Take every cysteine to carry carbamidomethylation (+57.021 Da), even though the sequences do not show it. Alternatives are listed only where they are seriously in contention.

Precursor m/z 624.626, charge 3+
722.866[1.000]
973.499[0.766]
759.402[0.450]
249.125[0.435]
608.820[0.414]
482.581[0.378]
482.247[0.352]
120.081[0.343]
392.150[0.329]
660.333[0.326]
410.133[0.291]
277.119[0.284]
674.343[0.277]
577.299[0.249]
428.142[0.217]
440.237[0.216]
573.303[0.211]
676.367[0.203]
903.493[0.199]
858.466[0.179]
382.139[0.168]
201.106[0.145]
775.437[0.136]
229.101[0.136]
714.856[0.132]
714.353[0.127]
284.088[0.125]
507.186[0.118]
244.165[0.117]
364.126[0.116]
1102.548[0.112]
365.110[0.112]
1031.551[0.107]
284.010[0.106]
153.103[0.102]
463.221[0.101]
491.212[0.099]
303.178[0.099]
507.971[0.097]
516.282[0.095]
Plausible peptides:
* (-17.03)-QGDGSPMANGAGAVVHHQR (confidence 99%)
PTMs: cyclisation to pyroglutamate on the N-terminus | Calculated mass: 1870.8493 Da | Explained intensity: 47% | Cleavages seen: 12 of 18 | From protein: Epsin-3 (EPN3, Q9H201) | Organism: Homo sapiens
Ion assignments: {"201.106": "int(PM-CO)", "229.101": "int(PM)", "284.088": "b3", "303.178": "y2", "410.133": "b5-H2O", "428.142": "b5", "440.237": "y3", "507.186": "b6-H2O", "516.282": "y10++", "573.303": "y11++", "577.299": "y4", "608.820": "y12++", "674.343": "y13++", "676.367": "y5", "714.353": "y14-NH3++", "714.856": "y14-NH3++ M+1", "722.866": "y14++", "775.437": "y6", "903.493": "y8", "1031.551": "y10"}

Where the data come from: Organism(s): Homo sapiens. Fragmentation: HCD.